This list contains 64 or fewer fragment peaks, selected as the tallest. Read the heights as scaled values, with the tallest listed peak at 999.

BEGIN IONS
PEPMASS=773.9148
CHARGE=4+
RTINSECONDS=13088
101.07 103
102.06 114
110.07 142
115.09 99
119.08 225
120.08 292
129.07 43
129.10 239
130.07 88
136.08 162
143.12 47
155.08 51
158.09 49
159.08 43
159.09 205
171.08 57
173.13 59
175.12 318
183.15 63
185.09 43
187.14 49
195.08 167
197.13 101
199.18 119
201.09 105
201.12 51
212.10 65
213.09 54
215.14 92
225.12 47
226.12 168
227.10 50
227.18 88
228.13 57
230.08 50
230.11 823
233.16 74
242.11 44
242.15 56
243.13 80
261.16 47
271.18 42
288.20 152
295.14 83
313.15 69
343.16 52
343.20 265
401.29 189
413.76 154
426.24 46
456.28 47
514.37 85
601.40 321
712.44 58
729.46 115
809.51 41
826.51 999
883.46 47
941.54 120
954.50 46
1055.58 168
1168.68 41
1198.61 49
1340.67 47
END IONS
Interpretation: TQILEWAAERGPITSAAELNDPQSILLR
Reliability: firm, 99%
Other contenders: -
Mods: none; Elemental formula: C136H222N38O44; Error: -0.0 ppm; Backbone bonds with an ion: 14 of 27; Protein: Endoglin (ENG, P17813); Precursor neutral mass: 3091.630 Da; Residues whose order the peaks leave open: T1-Q2, E5-R10, G11-E18
Peak assignments: 101.07 [Imm-Q]; 102.06 [Imm-E]; 155.08 [int. GP]; 158.09 [y1-NH3]; 159.08 [int. SA]; 159.09 [Imm-W]; 173.13 [int. SI-CO]; 175.12 [y1]; 187.14 [int. IT-CO]; 197.13 [int. IT-H2O]; 199.18 [int. IL-CO]; 201.09 [int. AE]; 201.12 [int. SI]; 212.10 [b2-H2O]; 213.09 [b2-NH3]; 215.14 [int. IT]; 225.12 [int. LE-H2O]; 226.12 [int. PQ]; 227.18 [int. IL]; 228.13 [int. LN]; 230.11 [b2]; 242.15 [int. QI]; 243.13 [int. LE]; 271.18 [y2-NH3]; 288.20 [y2]; 295.14 [int. PQS-H2O]; 313.15 [int. PQS]; 343.16 [int. LND]; 343.20 [b3]; 401.29 [y3]; 413.76 [y7^2]; 426.24 [int. PQSI]; 456.28 [b4]; 514.37 [y4]; 601.40 [y5]; 712.44 [y6-NH3]; 729.46 [y6]; 826.51 [y7]; 941.54 [y8]; 1055.58 [y9]; 1168.68 [y10]; 1198.61 [b10]

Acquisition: The origin of the sample is Homo sapiens. The sample: strain: HUVEC (primary human umbilical vein endothelial cells); material: endothelial cells; extract: cytoplasmic protein fraction; treatment: untreated control; method: Q Exactive, data-dependent acquisition, label-free. The protease here was trypsin. The method of fragmentation was HCD.